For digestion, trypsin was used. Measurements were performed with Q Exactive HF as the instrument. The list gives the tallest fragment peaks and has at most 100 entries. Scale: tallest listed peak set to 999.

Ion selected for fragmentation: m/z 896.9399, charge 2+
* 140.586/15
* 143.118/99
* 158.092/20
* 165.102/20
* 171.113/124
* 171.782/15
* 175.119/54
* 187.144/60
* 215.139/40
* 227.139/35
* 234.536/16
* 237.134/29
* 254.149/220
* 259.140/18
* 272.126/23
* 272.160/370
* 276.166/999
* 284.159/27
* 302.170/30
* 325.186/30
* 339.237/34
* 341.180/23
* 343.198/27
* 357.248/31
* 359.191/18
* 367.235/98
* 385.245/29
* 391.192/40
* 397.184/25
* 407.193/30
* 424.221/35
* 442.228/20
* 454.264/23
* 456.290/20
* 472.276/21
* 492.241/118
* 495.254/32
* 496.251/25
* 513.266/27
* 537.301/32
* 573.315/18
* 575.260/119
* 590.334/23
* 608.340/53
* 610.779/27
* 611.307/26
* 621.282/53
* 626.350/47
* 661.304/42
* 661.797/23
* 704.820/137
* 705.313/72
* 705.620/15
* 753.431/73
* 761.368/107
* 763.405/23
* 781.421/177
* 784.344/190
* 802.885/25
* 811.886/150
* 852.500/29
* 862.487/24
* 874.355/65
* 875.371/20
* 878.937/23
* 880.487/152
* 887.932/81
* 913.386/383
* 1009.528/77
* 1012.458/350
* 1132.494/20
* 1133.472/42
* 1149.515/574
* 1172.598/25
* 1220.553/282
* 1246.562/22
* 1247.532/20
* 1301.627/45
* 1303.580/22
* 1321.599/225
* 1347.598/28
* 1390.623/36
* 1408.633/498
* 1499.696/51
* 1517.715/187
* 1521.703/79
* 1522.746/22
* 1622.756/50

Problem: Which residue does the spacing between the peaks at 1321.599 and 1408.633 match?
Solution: That is a gap of 87.034, so it matches serine (S) (residue mass 87.032).

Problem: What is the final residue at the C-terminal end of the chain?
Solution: Arginine, i.e. R.

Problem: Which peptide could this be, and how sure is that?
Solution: GITISTAHVEYETDTR
Certainty: 99%
Not ruled out: none in contention

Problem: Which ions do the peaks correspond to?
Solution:
276.166 → y2
1149.515 → y9
1408.633 → y12
913.386 → y7
272.160 → b3
1012.458 → y8
1220.553 → y10
1321.599 → y11
254.149 → b3-H2O
784.344 → y6
1517.715 → b14
781.421 → b8
880.487 → b9
811.886 → y14^2
704.820 → y12^2
171.113 → b2
575.260 → y9^2
492.241 → y4
761.368 → y13^2
143.118 → a2
367.235 → b4-H2O
887.932 → prec-H2O^2
1521.703 → y13
1009.528 → b10
187.144 → internal IT-CO
175.119 → y1
621.282 → y5
1499.696 → b14-H2O
1622.756 → y14
626.350 → b7-H2O
1301.627 → b12
661.304 → y11^2
215.139 → internal IT
391.192 → y3
1390.623 → y12-H2O
357.248 → a4
302.170 → internal TIS
385.245 → b4
237.134 → internal HV
284.159 → internal TIS-H2O
610.779 → y10^2
802.885 → y14-H2O^2
397.184 → internal STAH
1172.598 → b11
763.405 → b8-H2O
454.264 → b5-H2O
1303.580 → y11-H2O
472.276 → b5
1132.494 → y9-NH3
158.092 → y1-NH3
259.140 → y2-NH3

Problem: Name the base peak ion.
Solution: The signal at m/z 276.166 is annotated y2: the last 2 residues (TR), charge 1+.

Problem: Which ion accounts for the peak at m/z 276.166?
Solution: Peak at m/z 276.166, assigned y2: the last 2 residues (TR), charge 1+.

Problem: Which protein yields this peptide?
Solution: Elongation factor Tu (tuf, A0ABN3ZL50), residues 61 to 76.